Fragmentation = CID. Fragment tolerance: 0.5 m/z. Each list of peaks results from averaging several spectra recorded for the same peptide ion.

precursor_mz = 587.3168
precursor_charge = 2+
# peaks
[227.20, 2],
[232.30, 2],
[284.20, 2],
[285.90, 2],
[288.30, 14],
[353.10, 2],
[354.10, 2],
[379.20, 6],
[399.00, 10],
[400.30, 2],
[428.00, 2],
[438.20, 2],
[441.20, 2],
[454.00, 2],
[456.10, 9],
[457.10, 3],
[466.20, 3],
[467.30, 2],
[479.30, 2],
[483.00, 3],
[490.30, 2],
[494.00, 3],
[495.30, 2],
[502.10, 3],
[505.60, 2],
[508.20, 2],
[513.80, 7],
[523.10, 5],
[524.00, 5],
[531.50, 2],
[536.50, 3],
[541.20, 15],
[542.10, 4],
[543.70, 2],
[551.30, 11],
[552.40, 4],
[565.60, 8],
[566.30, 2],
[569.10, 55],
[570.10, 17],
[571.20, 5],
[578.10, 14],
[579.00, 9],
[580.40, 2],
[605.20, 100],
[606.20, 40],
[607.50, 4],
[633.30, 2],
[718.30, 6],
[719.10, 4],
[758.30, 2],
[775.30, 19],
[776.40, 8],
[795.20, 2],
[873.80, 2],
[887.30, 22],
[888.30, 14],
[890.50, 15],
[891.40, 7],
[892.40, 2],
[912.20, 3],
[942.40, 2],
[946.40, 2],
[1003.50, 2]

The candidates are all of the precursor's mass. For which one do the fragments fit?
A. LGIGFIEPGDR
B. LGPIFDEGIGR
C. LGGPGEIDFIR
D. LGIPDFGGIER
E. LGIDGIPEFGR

LGIDGIPEFGR, option E. How many b and y ions match? 4 for A, 6 for B, 4 for C, 5 for D and 15 for E.

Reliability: confident, 99%
Identified fragments: y3 at 379.20, b4 at 399.00, b5 at 456.10, b5 iso1 at 457.10, y4 at 508.20, a6 at 541.20, b6-H2O at 551.30, b6-H2O iso1 at 552.40, b6 at 569.10, b6 iso1 at 570.10, prec-H2O(2+) at 578.10, y5 at 605.20, y5 iso1 at 606.20, y6 at 718.30, y7 at 775.30, y7 iso1 at 776.40, y8 at 890.50, y8 iso1 at 891.40, b9 at 942.40